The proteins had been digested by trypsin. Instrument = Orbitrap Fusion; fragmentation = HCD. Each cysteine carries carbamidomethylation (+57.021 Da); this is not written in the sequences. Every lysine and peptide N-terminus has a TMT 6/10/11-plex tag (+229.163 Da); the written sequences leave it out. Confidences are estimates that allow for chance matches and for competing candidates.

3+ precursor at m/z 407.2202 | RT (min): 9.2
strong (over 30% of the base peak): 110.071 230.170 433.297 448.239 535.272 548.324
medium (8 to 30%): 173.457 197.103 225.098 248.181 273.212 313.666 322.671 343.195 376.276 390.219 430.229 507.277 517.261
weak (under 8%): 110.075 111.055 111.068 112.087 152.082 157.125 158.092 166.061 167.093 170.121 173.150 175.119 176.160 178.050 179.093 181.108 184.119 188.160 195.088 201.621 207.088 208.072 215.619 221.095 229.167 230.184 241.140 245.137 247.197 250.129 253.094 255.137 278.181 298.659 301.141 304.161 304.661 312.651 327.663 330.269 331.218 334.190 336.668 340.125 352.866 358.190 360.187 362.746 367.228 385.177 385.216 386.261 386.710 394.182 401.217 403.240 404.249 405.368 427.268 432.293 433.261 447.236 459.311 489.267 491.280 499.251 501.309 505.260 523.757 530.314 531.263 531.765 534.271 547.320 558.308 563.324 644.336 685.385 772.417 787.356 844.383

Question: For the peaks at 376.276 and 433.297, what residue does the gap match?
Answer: Between the peaks lies a gap of 57.021, matching glycine (G), for which the residue mass is 57.021.

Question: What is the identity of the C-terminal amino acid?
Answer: Lysine [K].

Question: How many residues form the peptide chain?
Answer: 7 residues.

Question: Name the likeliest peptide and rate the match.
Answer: MSSHDGK, 0.99

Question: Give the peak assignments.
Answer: 110.07 [imm. H], 548.32 [y3], 433.30 [y2], 448.24 [b2], 535.27 [b3], 230.17 [whole tag], 517.26 [b3-H2O], 376.28 [y1], 225.10 [int SH], 197.10 [int SH-CO], 430.23 [y6^2], 507.28 [a3], 343.20 [y4^2], 394.18 [b5^2], 530.31 [y3-H2O], 386.71 [y5^2], 772.42 [y5], 336.67 [b4^2], 327.66 [b4-H2O^2], 787.36 [b5], 401.22 [parent-H2O^3], 253.09 [int HD], 385.18 [b5-H2O^2], 340.13 [int SHD], 685.39 [y4], 334.19 [y4-H2O^2], 207.09 [int SH-H2O], 844.38 [b6]

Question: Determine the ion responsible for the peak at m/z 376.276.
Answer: Peak m/z 376.276 -> y1: the last residue (K), charge 1+.